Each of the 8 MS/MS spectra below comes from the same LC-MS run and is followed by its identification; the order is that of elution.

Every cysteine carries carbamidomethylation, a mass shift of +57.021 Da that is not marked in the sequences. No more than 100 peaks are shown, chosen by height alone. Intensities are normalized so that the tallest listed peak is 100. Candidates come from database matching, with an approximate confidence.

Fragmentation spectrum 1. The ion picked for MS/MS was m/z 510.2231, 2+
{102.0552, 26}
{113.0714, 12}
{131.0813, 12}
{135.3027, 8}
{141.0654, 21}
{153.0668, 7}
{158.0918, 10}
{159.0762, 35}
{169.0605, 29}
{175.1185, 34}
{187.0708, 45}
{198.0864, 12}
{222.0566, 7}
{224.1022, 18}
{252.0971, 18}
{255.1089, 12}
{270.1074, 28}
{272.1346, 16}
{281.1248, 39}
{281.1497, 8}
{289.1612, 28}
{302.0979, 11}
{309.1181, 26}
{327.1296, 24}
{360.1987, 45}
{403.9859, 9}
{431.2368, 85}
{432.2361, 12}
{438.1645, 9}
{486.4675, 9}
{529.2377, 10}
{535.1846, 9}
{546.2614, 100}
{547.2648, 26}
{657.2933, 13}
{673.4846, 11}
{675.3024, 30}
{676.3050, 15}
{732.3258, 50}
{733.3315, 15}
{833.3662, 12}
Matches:
1. EGTGEDAANR 99%
Theoretical neutral mass: 1018.4316 Da
Cleavages seen: 8 of 9
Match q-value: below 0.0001
Protein: Chaperone protein HtpG (htpG, Q7WQ31)
Taxon: Bordetella bronchiseptica
Observed mass: 1018.432 Da
Fragment annotation: 546.2614 (y5), 431.2368 (y4), 732.3258 (y7), 187.0708 (b2), 360.1987 (y3), 159.0762 (a2), 175.1185 (y1), 675.3024 (y6), 169.0605 (b2-H2O), 270.1074 (b3-H2O), 289.1612 (y2), 547.2648 (y5 iso1), 102.0552 (a1), 327.1296 (b4-H2O), 272.1346 (y2-NH3), 733.3315 (y7 iso1), 676.3050 (y6 iso1), 657.2933 (y6-H2O), 432.2361 (y4 iso1), 833.3662 (y8), 302.0979 (int(GED)), 529.2377 (y5-NH3), 158.0918 (y1-NH3)

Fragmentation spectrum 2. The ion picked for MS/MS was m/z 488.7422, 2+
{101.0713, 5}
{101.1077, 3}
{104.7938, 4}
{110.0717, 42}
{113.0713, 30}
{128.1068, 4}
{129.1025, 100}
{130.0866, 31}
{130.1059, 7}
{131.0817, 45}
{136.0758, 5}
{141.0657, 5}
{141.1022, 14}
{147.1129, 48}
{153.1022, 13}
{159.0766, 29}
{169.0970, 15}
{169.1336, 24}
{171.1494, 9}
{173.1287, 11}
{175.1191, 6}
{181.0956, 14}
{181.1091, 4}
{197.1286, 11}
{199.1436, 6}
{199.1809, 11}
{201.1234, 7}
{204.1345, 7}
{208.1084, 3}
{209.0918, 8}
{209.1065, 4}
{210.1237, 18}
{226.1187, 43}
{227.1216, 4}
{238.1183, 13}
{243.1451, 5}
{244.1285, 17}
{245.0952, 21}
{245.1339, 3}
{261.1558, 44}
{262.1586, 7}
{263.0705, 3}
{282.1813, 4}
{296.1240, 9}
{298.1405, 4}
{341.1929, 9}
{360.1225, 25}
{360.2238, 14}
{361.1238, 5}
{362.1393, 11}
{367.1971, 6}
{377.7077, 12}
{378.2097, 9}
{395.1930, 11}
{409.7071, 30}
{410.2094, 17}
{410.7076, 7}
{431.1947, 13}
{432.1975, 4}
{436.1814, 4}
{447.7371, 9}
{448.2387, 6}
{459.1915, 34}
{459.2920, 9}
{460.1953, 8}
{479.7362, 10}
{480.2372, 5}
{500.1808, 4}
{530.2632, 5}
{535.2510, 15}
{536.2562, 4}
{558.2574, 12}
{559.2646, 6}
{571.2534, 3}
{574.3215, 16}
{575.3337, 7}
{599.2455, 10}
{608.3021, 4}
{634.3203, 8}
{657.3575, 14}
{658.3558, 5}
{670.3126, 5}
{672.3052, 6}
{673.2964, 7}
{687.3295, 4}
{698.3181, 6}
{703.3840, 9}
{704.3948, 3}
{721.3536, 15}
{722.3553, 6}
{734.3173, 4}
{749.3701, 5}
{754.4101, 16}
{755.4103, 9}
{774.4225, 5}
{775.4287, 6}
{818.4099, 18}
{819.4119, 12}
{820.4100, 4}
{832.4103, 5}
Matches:
1. GTPM[Oxidation]DVVNK 99%
Theoretical neutral mass: 975.4695 Da
Cleavages seen: 7 of 8
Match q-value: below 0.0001
Protein: Tripartite tricarboxylate transporter family receptor (L490_3873, A0ABR4RAC9)
Taxon: Bordetella bronchiseptica
Observed mass: 975.470 Da
Fragment annotation: 129.1025 (y1-H2O), 147.1129 (y1), 131.0817 (a2), 261.1558 (y2), 459.1915 (int(PM[Oxidation]DV)), 130.0866 (y1-NH3), 409.7071 (y7 2+), 159.0766 (b2), 360.1225 (int(PM[Oxidation]D)), 818.4099 (y7), 244.1285 (y2-NH3), 410.2094 (y7 2+ iso1), 754.4101 (y7-CH4SO), 574.3215 (y5), 721.3536 (y6), 360.2238 (y3), 657.3575 (y6-CH4SO), 238.1183 (b3-H2O), 558.2574 (int(PM[Oxidation]DVV)), 819.4119 (y7 iso1), 377.7077 (y7-CH4SO 2+), 362.1393 (int(M[Oxidation]DV)), 599.2455 (b6-H2O), 479.7362 (prec-H2O 2+), 755.4103 (y7-CH4SO iso1), 459.2920 (y4), 378.2097 (y7-CH4SO 2+ iso1), 460.1953 (int(PM[Oxidation]DV) iso1), 130.1059 (y1-H2O iso1), 410.7076 (y7 2+ iso2), 262.1586 (y2 iso1), 559.2646 (int(PM[Oxidation]DVV) iso1), 722.3553 (y6 iso1), 672.3052 (int(PM[Oxidation]DVVN)), 698.3181 (b7-H2O), 658.3558 (y6-CH4SO iso1), 480.2372 (prec-H2O 2+ iso1), 243.1451 (y2-H2O), 361.1238 (int(PM[Oxidation]D) iso1), 141.0657 (b2-H2O), 820.4100 (y7 iso2), 500.1808 (b5-H2O), 101.1077 (immonium K), 245.1339 (y2-NH3 iso1)

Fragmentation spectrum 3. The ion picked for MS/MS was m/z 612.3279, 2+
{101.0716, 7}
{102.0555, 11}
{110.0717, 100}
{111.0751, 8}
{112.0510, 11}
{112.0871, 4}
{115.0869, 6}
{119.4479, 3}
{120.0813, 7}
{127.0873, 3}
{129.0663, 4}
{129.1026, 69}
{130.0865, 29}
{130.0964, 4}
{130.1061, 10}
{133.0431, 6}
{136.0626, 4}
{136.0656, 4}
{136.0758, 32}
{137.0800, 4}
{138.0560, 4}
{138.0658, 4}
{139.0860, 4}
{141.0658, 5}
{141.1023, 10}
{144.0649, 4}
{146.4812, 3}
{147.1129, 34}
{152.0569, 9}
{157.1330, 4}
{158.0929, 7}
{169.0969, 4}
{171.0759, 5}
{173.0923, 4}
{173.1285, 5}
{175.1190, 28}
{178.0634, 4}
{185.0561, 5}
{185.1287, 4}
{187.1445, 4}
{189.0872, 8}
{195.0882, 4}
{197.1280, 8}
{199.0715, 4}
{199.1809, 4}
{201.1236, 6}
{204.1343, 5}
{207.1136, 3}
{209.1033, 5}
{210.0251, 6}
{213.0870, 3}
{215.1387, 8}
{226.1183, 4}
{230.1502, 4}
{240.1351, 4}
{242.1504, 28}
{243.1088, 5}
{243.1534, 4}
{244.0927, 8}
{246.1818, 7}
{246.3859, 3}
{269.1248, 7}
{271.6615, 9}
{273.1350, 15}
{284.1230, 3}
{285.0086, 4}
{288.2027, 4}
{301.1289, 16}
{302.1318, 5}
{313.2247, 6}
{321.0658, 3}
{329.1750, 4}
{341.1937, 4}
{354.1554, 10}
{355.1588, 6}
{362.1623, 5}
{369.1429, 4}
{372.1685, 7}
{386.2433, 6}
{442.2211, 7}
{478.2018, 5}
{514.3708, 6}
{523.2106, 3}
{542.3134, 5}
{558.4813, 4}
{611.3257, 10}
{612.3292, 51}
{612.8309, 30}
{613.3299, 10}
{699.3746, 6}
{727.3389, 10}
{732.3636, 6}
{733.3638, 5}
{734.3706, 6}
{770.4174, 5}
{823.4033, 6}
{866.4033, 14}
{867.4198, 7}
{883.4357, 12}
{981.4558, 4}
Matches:
1. AGLVPEDRPNR 90%
Theoretical neutral mass: 1222.6418 Da
Cleavages seen: 6 of 10
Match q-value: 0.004
Protein: Permease family protein (L490_2843, A0ABR4RD05)
Taxon: Bordetella bronchiseptica
Observed mass: 1222.641 Da
Fragment annotation: 612.3292 (prec 2+), 612.8309 (prec 2+ iso1), 242.1504 (b3), 175.1190 (y1), 866.4033 (y7-NH3), 883.4357 (y7), 102.0555 (immonium E), 613.3299 (prec 2+ iso2), 101.0716 (a2), 442.2211 (y7 2+), 158.0929 (y1-NH3), 542.3134 (y4), 329.1750 (y5 2+), 129.0663 (b2), 112.0871 (immonium R-NH3), 243.1534 (b3 iso1)

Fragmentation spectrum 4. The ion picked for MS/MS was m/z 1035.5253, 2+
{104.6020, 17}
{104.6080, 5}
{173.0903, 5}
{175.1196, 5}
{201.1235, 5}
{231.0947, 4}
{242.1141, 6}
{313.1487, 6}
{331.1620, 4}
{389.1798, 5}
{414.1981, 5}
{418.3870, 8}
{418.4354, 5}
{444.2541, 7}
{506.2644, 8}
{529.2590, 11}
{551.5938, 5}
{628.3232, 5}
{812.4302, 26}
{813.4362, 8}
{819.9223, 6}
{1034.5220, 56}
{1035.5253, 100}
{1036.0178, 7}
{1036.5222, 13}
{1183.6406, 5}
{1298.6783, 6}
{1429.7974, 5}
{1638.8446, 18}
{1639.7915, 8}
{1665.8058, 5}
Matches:
1. ATSATPAATDATAKPAAEPATR 90%
Theoretical neutral mass: 2069.0389 Da
Cleavages seen: 9 of 21
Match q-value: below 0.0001
Protein: Exported protein (wbmE, A0A0R4J7M5)
Taxon: Bordetella bronchiseptica
Observed mass: 2069.036 Da
Fragment annotation: 1035.5253 (prec 2+), 812.4302 (y8), 1638.8446 (y17), 1036.5222 (prec 2+ iso2), 529.2590 (b6), 813.4362 (y8 iso1), 1036.0178 (prec 2+ iso1), 444.2541 (y4), 1298.6783 (y13), 819.9223 (y17 2+), 313.1487 (b4-H2O), 242.1141 (b3-H2O), 175.1196 (y1), 1183.6406 (y12), 414.1981 (b5-H2O), 173.0903 (b2), 331.1620 (b4)

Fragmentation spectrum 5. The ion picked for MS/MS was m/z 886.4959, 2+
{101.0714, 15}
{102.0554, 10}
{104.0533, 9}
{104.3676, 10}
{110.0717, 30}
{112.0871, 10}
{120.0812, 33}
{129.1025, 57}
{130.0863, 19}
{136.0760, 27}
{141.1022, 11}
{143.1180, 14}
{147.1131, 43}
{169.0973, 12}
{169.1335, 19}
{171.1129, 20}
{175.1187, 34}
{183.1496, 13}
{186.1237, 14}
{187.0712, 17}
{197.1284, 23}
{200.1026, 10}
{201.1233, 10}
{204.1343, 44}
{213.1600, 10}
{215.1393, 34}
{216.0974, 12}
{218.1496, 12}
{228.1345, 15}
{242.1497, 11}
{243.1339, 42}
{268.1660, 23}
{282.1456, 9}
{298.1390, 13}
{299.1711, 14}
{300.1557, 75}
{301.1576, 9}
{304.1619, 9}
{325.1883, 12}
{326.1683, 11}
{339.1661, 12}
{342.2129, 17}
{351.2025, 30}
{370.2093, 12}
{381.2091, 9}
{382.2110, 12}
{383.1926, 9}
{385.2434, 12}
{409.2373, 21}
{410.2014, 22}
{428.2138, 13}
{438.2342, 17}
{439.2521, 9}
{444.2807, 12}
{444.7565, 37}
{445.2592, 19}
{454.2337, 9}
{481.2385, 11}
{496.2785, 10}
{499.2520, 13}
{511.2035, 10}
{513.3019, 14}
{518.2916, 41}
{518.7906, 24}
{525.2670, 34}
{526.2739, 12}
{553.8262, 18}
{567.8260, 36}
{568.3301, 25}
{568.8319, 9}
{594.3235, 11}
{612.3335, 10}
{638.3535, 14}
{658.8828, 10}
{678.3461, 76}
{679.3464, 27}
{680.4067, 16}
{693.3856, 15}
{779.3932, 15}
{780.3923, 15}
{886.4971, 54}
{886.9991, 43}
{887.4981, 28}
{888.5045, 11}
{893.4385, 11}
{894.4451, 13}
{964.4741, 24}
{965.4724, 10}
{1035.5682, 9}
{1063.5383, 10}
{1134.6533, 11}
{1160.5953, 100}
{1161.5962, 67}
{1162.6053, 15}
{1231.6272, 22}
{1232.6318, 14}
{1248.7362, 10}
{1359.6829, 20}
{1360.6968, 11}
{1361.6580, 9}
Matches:
1. RPLLAEHAFVISSFGK 99%
Theoretical neutral mass: 1770.9781 Da
Cleavages seen: 9 of 15
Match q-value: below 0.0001
Protein: Methionine aminotransferase (L490_4845, A0ABR4RG35)
Taxon: Bordetella bronchiseptica
Observed mass: 1770.977 Da
Fragment annotation: 129.1025 (y1-H2O), 886.4971 (prec 2+), 204.1343 (y2), 886.9991 (prec 2+ iso1), 147.1131 (y1), 518.2916 (b9 2+), 444.7565 (b8 2+), 567.8260 (b10 2+), 525.2670 (y5), 120.0812 (immonium F), 110.0717 (immonium H), 351.2025 (y3), 887.4981 (prec 2+ iso2), 568.3301 (b10 2+ iso1), 518.7906 (b9 2+ iso1), 445.2592 (b8 2+ iso1), 130.0863 (y1-NH3), 438.2342 (y4), 680.4067 (b6), 638.3535 (y6), 186.1237 (y2-H2O), 526.2739 (y5 iso1), 1134.6533 (b10), 112.0871 (immonium R-NH3), 658.8828 (b12-H2O 2+), 102.0554 (immonium E), 1035.5682 (b9), 568.8319 (b10 2+ iso2)
Apparently also in the isolation window: LEGLGAAPVANTPAEYAK [z=2] - 218.1496 (y2), 243.1339 (b2), 300.1557 (b3), 612.3335 (b7), 678.3461 (y6), 779.3932 (y7), 893.4385 (y8), 964.4741 (y9), 1063.5383 (y10), 1160.5953 (y11), 1231.6272 (y12), 1359.6829 (y14)

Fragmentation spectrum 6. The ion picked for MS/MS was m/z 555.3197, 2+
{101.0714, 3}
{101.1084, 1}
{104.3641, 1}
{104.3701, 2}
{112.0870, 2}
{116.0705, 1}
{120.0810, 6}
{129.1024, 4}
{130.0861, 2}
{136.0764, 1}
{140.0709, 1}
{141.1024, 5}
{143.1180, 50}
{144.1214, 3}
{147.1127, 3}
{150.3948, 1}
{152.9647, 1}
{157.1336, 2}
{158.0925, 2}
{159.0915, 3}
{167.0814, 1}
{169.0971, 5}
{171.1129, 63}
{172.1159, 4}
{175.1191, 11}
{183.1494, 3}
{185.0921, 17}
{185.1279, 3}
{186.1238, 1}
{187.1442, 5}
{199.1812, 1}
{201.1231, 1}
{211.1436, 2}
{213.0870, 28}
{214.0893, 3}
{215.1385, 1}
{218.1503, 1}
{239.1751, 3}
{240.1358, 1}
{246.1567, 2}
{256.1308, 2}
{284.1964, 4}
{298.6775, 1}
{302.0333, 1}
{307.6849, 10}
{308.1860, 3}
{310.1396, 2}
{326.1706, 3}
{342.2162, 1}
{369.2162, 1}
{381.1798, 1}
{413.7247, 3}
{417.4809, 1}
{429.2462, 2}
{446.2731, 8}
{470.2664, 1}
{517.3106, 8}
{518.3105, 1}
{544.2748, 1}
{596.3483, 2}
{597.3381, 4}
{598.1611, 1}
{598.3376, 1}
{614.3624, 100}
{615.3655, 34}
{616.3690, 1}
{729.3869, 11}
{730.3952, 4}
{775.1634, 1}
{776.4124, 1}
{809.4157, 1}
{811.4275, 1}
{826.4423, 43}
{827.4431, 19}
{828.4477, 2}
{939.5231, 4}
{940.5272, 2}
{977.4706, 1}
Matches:
1. AVLPDPASLAR 99%
Theoretical neutral mass: 1108.6241 Da
Cleavages seen: 8 of 10
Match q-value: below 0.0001
Protein: Saccharopine dehydrogenase (L490_3943, A0ABR4RAM7)
Taxon: Bordetella bronchiseptica
Observed mass: 1108.625 Da
Fragment annotation: 614.3624 (y6), 171.1129 (b2), 143.1180 (a2), 826.4423 (y8), 615.3655 (y6 iso1), 213.0870 (int(PD)), 827.4431 (y8 iso1), 185.0921 (int(PD-CO)), 729.3869 (y7), 175.1191 (y1), 307.6849 (y6 2+), 446.2731 (y4), 517.3106 (y5), 141.1024 (int(PA-CO)), 169.0971 (int(PA)), 172.1159 (b2 iso1), 730.3952 (y7 iso1), 597.3381 (y6-NH3), 284.1964 (b3), 939.5231 (y9), 183.1494 (int(LP-CO)), 413.7247 (y8 2+), 185.1279 (int(LA)), 326.1706 (int(LPD)), 214.0893 (int(PD) iso1), 144.1214 (a2 iso1), 308.1860 (y6 2+ iso1), 157.1336 (int(LA-CO)), 596.3483 (y6-H2O), 256.1308 (int(PAS)), 246.1567 (y2), 158.0925 (y1-NH3), 940.5272 (y9 iso1), 310.1396 (int(PDP)), 112.0870 (immonium R-NH3), 211.1436 (int(LP)), 429.2462 (y4-NH3), 828.4477 (y8 iso2), 298.6775 (y6-H2O 2+), 342.2162 (y3-NH3), 809.4157 (y8-NH3), 518.3105 (y5 iso1), 369.2162 (int(PASL)), 616.3690 (y6 iso2), 201.1231 (int(SL)), 381.1798 (int(PDPA)), 598.3376 (y6-NH3 iso1), 470.2664 (y9 2+)

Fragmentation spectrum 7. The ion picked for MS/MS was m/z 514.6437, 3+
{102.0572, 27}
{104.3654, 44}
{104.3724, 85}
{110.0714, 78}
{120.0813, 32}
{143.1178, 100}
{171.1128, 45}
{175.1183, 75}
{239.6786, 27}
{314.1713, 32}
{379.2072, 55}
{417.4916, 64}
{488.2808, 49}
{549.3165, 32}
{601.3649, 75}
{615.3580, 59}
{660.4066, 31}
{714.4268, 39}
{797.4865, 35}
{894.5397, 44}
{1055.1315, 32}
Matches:
1. AVLQHVPPVLELAR 99%
Theoretical neutral mass: 1540.9089 Da
Cleavages seen: 7 of 13
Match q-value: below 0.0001
Protein: 1-deoxy-D-xylulose-5-phosphate synthase (dxs, Q7WL37)
Taxon: Bordetella bronchiseptica
Observed mass: 1540.909 Da
Fragment annotation: 143.1178 (a2), 110.0714 (immonium H), 175.1183 (y1), 601.3649 (y5), 379.2072 (int(LQH)), 488.2808 (y4), 171.1128 (b2), 894.5397 (y8), 797.4865 (y7), 314.1713 (int(ELA)), 549.3165 (b5)

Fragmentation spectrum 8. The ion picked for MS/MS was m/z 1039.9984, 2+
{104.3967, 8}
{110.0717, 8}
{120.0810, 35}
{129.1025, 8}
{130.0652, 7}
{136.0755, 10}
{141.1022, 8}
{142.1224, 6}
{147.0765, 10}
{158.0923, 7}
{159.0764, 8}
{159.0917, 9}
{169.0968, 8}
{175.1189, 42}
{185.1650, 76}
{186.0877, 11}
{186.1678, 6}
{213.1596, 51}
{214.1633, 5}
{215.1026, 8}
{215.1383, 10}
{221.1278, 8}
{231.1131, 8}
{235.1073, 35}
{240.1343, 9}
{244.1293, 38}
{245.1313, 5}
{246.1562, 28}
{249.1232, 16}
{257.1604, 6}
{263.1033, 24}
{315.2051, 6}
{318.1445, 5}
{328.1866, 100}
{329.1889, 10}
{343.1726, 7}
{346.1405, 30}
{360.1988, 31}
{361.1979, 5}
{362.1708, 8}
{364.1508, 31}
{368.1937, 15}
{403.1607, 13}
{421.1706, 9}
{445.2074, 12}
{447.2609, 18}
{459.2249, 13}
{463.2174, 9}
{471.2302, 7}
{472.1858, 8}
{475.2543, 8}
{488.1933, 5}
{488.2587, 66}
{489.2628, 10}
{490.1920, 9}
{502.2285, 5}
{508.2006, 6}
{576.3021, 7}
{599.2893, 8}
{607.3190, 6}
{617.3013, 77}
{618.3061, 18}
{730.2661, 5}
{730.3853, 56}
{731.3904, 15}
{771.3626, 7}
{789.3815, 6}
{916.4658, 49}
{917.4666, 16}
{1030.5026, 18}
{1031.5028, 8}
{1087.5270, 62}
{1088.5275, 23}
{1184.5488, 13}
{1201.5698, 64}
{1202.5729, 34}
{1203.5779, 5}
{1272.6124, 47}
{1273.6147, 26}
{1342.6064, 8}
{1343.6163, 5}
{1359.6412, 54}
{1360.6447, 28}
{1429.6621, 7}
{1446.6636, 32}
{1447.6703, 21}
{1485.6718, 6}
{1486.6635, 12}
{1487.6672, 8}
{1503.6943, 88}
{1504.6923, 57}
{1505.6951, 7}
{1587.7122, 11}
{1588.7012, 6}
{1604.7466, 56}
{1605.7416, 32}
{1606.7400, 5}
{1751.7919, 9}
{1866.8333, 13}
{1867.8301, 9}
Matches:
1. IVDFTGSSANGNWLEQNAR 99%
Theoretical neutral mass: 2077.9817 Da
Cleavages seen: 17 of 18
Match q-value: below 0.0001
Protein: Phenylacetic acid degradation protein paaN (paaN, A0ABR4RAE5)
Taxon: Bordetella bronchiseptica
Observed mass: 2077.982 Da
Fragment annotation: 328.1866 (b3), 1503.6943 (y14), 617.3013 (y5), 185.1650 (a2), 488.2587 (y4), 1201.5698 (y10), 1087.5270 (y9), 1504.6923 (y14 iso1), 1604.7466 (y15), 730.3853 (y6), 1359.6412 (y12), 213.1596 (b2), 916.4658 (y7), 1272.6124 (y11), 175.1189 (y1), 120.0810 (immonium F), 235.1073 (int(DF-CO)), 1202.5729 (y10 iso1), 1446.6636 (y13), 1605.7416 (y15 iso1), 360.1988 (y3), 364.1508 (int(DFT)), 346.1405 (int(DFT-H2O)), 246.1562 (y2), 1360.6447 (y12 iso1), 1273.6147 (y11 iso1), 263.1033 (int(DF)), 1088.5275 (y9 iso1), 1447.6703 (y13 iso1), 1030.5026 (y8), 618.3061 (y5 iso1), 447.2609 (a4), 249.1232 (int(FT)), 917.4666 (y7 iso1), 731.3904 (y6 iso1), 1866.8333 (y17), 1184.5488 (y10-NH3), 1486.6635 (y14-NH3), 1587.7122 (y15-NH3), 186.0877 (int(AN)), 489.2628 (y4 iso1), 329.1889 (b3 iso1), 1867.8301 (y17 iso1), 463.2174 (int(VDFT)), 421.1706 (int(DFTG)), 159.0917 (immonium W), 215.1026 (int(VD)), 1031.5028 (y8 iso1), 1487.6672 (y14-NH3 iso1), 221.1278 (int(FT-CO)), 475.2543 (b4), 1342.6064 (y12-NH3), 159.0764 (int(TG)), 362.1708 (int(VDF)), 599.2893 (y5-H2O), 231.1131 (int(FT-H2O)), 471.2302 (y4-NH3), 158.0923 (y1-NH3), 1505.6951 (y14 iso2), 576.3021 (b5), 343.1726 (y3-NH3), 789.3815 (b8-H2O), 186.1678 (a2 iso1), 1485.6718 (y14-H2O), 1606.7400 (y15 iso2), 214.1633 (b2 iso1), 1343.6163 (y12-NH3 iso1), 1203.5779 (y10 iso2)

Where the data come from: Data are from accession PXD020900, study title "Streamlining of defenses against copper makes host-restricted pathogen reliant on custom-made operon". The sample analysed here came from Bordetella bronchiseptica. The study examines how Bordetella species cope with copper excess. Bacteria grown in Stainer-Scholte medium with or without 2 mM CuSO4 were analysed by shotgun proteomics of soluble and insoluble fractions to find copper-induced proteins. Conditions of this sample: material: cells; medium: Stainer-Scholte medium. Digest: trypsin. Acquisition instrument: Q Exactive.